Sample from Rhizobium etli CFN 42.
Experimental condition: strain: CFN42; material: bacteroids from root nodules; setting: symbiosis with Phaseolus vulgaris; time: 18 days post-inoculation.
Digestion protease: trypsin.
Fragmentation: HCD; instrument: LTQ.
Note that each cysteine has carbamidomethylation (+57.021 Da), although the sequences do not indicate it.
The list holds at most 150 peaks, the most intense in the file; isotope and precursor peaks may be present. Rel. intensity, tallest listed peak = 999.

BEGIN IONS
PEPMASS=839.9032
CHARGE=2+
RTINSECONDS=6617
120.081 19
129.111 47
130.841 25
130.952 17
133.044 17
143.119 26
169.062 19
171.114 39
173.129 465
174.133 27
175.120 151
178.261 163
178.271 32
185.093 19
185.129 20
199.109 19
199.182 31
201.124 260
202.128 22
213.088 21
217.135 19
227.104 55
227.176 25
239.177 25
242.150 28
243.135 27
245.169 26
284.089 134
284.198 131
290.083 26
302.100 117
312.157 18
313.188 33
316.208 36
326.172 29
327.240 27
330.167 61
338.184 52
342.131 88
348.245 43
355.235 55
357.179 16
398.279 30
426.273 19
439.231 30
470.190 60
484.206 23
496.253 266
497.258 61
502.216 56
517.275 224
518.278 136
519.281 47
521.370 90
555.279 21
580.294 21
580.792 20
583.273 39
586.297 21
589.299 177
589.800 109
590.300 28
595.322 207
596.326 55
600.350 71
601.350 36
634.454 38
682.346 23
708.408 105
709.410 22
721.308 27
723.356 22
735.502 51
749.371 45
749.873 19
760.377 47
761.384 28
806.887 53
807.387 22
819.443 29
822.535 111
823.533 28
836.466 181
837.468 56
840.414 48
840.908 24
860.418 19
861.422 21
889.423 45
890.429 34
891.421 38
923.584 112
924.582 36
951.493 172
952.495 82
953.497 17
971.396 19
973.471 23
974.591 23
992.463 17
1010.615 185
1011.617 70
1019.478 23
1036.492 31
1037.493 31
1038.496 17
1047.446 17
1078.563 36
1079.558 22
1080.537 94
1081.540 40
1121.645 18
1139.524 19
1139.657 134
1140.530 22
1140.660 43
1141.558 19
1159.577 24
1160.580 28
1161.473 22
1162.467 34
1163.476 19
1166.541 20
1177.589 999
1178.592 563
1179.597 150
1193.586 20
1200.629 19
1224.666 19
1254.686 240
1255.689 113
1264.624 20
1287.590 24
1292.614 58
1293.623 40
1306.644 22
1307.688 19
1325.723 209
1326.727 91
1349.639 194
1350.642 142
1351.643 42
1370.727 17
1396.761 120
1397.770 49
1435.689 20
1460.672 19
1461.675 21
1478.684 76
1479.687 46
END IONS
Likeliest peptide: SLEGDPEDQIVGTYR
Reliability: near certain, 99%
Not ruled out: nothing close
Theoretical neutral mass: 1677.7846 Da
Source protein: L-ornithine N(alpha)-acyltransferase (RHE_CH00390, Q2KD74)
Residues: 90-104
Taxon: Rhizobium etli
Order not fixed by the main ion series: S1-L2
Peak labels: 173.129 -> a2, 174.133 -> a2 iso1, 175.120 -> y1, 185.093 -> internal DP-CO, 199.109 -> internal PE-CO, 201.124 -> b2, 202.128 -> b2 iso1, 213.088 -> internal DP, 227.104 -> internal PE, 242.150 -> internal QI, 243.135 -> internal LE, 284.089 -> internal EGD-H2O, 302.100 -> internal EGD, 312.157 -> b3-H2O, 330.167 -> b3, 338.184 -> y2, 342.131 -> internal DPE, 357.179 -> internal DQI, 439.231 -> y3, 470.190 -> internal PEDQ, 484.206 -> b5-H2O, 496.253 -> y4, 497.258 -> y4 iso1, 502.216 -> b5, 580.294 -> y10-H2O++, 580.792 -> y10-H2O++ iso1, 583.273 -> internal PEDQI, 589.299 -> y10++, 589.800 -> y10++ iso1, 590.300 -> y10++ iso2, 595.322 -> y5, 596.326 -> y5 iso1, 682.346 -> internal PEDQIV, 708.408 -> y6, 709.410 -> y6 iso1, 819.443 -> y7-NH3, 836.466 -> y7, 837.468 -> y7 iso1, 951.493 -> y8, 952.495 -> y8 iso1, 953.497 -> y8 iso2, 971.396 -> b9, 1080.537 -> y9, 1081.540 -> y9 iso1, 1159.577 -> y10-H2O, 1160.580 -> y10-H2O iso1, 1177.589 -> y10, 1178.592 -> y10 iso1, 1179.597 -> y10 iso2, 1292.614 -> y11, 1293.623 -> y11 iso1, 1349.639 -> y12, 1350.642 -> y12 iso1, 1351.643 -> y12 iso2, 1460.672 -> y13-H2O, 1461.675 -> y13-H2O iso1, 1478.684 -> y13, 1479.687 -> y13 iso1